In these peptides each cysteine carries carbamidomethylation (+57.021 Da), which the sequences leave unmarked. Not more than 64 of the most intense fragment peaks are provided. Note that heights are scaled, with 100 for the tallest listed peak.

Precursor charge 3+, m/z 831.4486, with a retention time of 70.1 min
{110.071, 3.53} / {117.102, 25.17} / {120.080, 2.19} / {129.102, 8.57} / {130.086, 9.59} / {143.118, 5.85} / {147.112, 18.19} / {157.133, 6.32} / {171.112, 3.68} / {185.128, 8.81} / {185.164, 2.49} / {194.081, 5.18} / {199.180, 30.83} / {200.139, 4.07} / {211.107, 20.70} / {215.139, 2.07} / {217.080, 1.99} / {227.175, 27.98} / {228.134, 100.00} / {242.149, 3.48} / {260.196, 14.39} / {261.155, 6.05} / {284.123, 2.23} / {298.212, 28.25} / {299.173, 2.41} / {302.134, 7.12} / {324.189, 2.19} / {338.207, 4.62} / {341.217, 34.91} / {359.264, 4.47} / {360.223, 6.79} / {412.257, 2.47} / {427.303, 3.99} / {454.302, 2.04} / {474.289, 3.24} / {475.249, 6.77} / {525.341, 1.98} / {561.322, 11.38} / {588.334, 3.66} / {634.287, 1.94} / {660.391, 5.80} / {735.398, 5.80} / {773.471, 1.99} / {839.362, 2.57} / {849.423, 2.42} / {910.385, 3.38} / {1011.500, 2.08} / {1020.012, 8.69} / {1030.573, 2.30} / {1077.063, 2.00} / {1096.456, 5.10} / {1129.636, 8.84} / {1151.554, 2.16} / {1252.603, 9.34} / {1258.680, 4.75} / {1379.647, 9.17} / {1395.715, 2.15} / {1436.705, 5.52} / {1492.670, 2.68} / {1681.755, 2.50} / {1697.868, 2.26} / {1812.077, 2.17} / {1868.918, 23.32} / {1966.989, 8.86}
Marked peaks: 147.112 -> y1; 260.196 -> y2; 359.264 -> y3; 474.289 -> y4; 561.322 -> y5; 660.391 -> y6; 773.471 -> y7; 1030.573 -> y9; 1129.636 -> y10; 1258.680 -> y11; 1697.868 -> y16; 849.423 -> y16^2+; 1868.918 -> y18; 1020.012 -> y20^2+; 228.134 -> b2; 341.217 -> b3; 454.302 -> b4; 525.341 -> b5; 129.102 -> y1-H2O; 130.086 -> y1-NH3; 1011.500 -> y20-NH3^2+; 211.107 -> b2-NH3; 324.189 -> b3-NH3; 200.139 -> a2; 143.118 -> internal AV-CO; 157.133 -> internal IA-CO; 171.112 -> internal AV; 185.128 -> internal IA; 242.149 -> internal QL; 284.123 -> internal VSD-H2O; 302.134 -> internal VSD; 110.071 -> H immonium
Putative IDs: {"VQLIAVGNGTGSHEVQEIVSDVIK": "99%"}
Calculated monoisotopic mass: 2491.3282 Da; Mass error: -1.7 ppm; Backbone bonds with an ion: 16 of 23; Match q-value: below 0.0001; Protein: Competence protein ComEA helix-hairpin-helix repeat region (HMPREF9195_00859, A0AA87NN62); Location: 382-405
Probably mixed in: IIAITDDSVFIDVGGK [z=2] - 227.175 -> b2; 261.155 -> y3; 298.212 -> b3; 360.223 -> y4; 475.249 -> y5; 588.334 -> y6; 735.398 -> y7; 1151.554 -> y11; 1252.603 -> y12

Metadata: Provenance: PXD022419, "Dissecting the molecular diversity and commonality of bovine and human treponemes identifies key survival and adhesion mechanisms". Recorded for this sample: material: cell pellet. The proteins underwent trypsin digestion. Instrument of acquisition: Q Exactive.